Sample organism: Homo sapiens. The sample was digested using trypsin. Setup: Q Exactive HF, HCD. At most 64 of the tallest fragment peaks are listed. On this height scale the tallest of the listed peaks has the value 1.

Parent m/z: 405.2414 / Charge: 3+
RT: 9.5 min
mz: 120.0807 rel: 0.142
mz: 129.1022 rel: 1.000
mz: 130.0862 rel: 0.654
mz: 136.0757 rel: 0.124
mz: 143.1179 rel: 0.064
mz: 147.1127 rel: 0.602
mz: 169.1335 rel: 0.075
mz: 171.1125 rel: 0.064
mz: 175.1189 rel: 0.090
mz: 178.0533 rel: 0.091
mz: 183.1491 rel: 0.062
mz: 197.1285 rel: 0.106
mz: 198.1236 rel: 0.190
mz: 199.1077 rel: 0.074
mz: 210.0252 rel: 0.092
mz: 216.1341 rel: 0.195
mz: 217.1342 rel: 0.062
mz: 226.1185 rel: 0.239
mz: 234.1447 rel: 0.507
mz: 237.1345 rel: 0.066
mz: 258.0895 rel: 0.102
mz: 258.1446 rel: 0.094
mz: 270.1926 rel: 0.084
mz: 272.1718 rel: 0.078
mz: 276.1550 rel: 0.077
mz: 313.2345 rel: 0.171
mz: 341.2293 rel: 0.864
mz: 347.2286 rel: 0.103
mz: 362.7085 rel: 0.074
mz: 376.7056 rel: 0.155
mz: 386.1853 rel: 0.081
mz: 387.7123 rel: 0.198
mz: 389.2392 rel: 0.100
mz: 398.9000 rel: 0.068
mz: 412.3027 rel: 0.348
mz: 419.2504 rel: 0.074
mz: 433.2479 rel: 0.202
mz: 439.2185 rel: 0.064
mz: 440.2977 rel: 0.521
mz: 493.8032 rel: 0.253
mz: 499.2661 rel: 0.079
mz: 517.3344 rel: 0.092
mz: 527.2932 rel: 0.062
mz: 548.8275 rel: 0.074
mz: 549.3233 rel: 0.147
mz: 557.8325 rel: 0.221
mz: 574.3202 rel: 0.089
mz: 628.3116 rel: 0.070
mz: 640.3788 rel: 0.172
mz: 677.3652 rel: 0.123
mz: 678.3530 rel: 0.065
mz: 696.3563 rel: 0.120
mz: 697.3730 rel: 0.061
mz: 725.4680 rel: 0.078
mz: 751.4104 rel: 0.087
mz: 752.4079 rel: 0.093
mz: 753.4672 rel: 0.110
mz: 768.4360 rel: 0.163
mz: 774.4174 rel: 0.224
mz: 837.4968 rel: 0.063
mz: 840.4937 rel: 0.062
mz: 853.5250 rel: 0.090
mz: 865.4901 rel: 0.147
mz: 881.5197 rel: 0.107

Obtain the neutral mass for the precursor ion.
Taking the proton mass 1.00728 off the m/z and then multiplying by 3 gives 1212.702 Da.

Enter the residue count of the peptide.
10 residues long.

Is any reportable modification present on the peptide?
Yep: carbamidomethylation on C6.

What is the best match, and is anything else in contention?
{"RLAVPC[+57.0215]KLEK": "high"}

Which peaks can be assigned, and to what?
y1-H2O at 129.1022, y1-NH3 at 130.0862, y1 at 147.1127, y2-H2O at 258.1446, b2 at 270.1926, y2 at 276.1550, a3 at 313.2345, b3 at 341.2293, int. PC[+57.0215]K at 386.1853, y6^2 at 387.7123, y3 at 389.2392, a4 at 412.3027, b4 at 440.2977, int. PC[+57.0215]KL at 499.2661, y4 at 517.3344, int. PC[+57.0215]KLE at 628.3116, y5 at 677.3652, y6 at 774.4174

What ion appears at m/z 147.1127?
The identity of the m/z 147.1127 peak is y1: the last residue (K), charge 1+.